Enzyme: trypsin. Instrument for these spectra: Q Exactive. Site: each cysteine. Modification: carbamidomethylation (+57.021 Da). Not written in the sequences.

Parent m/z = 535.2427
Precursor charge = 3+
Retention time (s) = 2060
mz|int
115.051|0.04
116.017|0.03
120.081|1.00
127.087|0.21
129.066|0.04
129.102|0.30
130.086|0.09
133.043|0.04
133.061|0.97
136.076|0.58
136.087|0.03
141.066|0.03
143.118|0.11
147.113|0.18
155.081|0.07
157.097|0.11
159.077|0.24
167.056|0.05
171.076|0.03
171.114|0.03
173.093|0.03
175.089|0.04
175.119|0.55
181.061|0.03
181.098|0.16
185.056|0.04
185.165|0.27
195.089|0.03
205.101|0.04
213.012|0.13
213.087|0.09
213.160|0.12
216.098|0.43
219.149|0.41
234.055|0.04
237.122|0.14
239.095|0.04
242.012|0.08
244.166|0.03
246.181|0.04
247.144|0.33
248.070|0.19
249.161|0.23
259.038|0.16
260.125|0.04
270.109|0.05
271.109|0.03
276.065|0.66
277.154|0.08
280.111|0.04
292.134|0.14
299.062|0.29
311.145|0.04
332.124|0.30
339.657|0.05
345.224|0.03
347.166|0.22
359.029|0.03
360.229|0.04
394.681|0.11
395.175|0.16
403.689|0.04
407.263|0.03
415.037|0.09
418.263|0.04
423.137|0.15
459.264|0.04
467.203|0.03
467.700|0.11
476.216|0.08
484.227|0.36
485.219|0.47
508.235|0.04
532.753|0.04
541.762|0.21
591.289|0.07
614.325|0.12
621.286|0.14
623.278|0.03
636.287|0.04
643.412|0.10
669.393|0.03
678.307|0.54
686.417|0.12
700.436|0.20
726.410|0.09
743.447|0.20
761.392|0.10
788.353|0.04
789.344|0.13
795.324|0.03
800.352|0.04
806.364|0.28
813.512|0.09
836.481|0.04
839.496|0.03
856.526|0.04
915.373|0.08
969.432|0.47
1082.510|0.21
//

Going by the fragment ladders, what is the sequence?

Precursor at m/z 535.2427 and 3+, hence neutral mass 1602.706 Da.

y-ion ladder, read starting at the C-terminus, from H2O plus a proton (19.018):
y1 175.119: +156.101 = R
y3 347.166: +172.047 = a mass that would fit D + G
y4 484.227: +137.061 = H
y5 621.286: +137.059 = H
y6 678.307: +57.021 = G
y7 806.364: +128.057 = Q
y8 969.432: +163.068 = Y
y9 1082.510: +113.078 = L/I
Subtract the last y ion from the whole peptide (MH+): 521.20 = a gap, left open

The b series goes from the N-terminus, and its starting value is a proton (1.007):
b2 276.065: +275.058 = a mass that would fit C(+57.02) + D
b3 423.137: +147.072 = F

The complement of y 1082.510 lies 99.07 from b 423.137: V

Putting the steps together: [275.058 Da]FVLYQGHH[172.047 Da]R. This is not a full sequence. Each L may be isoleucine.

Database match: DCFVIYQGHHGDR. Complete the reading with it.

DC(cam) accounts for the 275.058 gap (calc. 275.058).
GD accounts for the 172.047 gap (calc. 172.048).
Its calculated mass is 1602.700 Da, and the precursor gives 1602.706.

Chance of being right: 0.99
Peak labels:
120.081	imm. F
133.043	imm. C(cam)
136.076	imm. Y
175.119	y1
185.165	int(VI-CO)
195.089	int(GH)
213.160	int(VI)
219.149	int(FV-CO)
247.144	int(FV)
248.070	a2
249.161	int(IY-CO)
276.065	b2
277.154	int(IY)
311.145	y5++
339.657	y6++
347.166	y3
360.229	int(FVI)
394.681	y7-H2O++
395.175	y7-NH3++
403.689	y7++
423.137	b3
467.203	y4-NH3
476.216	y8-H2O++
484.227	y4
485.219	y8++
532.753	y9-H2O++
541.762	y9++
591.289	y10++
621.286	y5
678.307	y6
788.353	y7-H2O
789.344	y7-NH3
806.364	y7
969.432	y8
1082.510	y9